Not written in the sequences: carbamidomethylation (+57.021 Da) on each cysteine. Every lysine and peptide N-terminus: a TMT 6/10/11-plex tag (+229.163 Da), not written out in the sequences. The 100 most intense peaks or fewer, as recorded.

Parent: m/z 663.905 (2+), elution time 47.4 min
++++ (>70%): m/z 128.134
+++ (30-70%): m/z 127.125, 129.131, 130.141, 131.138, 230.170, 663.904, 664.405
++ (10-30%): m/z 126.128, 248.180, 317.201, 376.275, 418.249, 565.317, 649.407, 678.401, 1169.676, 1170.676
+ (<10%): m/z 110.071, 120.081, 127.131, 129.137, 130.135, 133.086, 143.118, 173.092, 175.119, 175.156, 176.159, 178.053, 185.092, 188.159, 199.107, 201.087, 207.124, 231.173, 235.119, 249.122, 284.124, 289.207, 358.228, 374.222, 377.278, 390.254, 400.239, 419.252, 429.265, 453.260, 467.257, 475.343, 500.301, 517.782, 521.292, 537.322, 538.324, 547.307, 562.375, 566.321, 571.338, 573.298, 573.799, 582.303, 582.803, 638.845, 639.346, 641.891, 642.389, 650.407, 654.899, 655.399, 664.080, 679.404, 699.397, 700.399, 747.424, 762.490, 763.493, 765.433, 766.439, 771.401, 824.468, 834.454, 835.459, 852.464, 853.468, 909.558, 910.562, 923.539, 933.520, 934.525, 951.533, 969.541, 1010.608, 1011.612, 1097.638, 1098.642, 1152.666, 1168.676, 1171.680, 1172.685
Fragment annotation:
- 376.275: y1
- 475.343: y2
- 562.375: y3
- 649.407: y4
- 762.490: y5
- 909.558: y6
- 1010.608: y7
- 317.201: b1
- 418.249: b2
- 565.317: b3
- 678.401: b4
- 765.433: b5
- 852.464: b6
- 951.533: b7
- 400.239: b2-H2O
- 547.307: b3-H2O
- 747.424: b5-H2O
- 834.454: b6-H2O
- 933.520: b7-H2O
- 289.207: a1
- 390.254: a2
- 537.322: a3
- 650.407: a4
- 824.468: a6
- 923.539: a7
- 654.899: precursor-H2O 2+
- 663.904: precursor 2+
- 249.122: int(TF)
- 120.081: immonium F
- 230.170: intact tag
- 126.128: reporter
- 127.125: reporter
- 127.131: reporter
- 128.134: reporter
- 129.131: reporter
- 129.137: reporter
- 130.135: reporter
- 130.141: reporter
- 131.138: reporter
- 231.173: intact tag isotope
- 377.278: y1 isotope
- 419.252: b2 isotope
- 538.324: a3 isotope
- 566.321: b3 isotope
- 655.399: precursor-H2O 2+ isotope
- 664.405: precursor 2+ isotope
- 679.404: b4 isotope
- 763.493: y5 isotope
- 766.439: b5 isotope
- 835.459: b6-H2O isotope
- 853.468: b6 isotope
- 910.562: y6 isotope
- 934.525: b7-H2O isotope
- 1011.612: y7 isotope
Best hit: STFISSVK [near certain]
Modified residues: only the fixed ones | Intensity explained: 79% | Bond coverage: 7 of 7 | Observed mass: 1325.795 Da

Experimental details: The sample was digested using trypsin.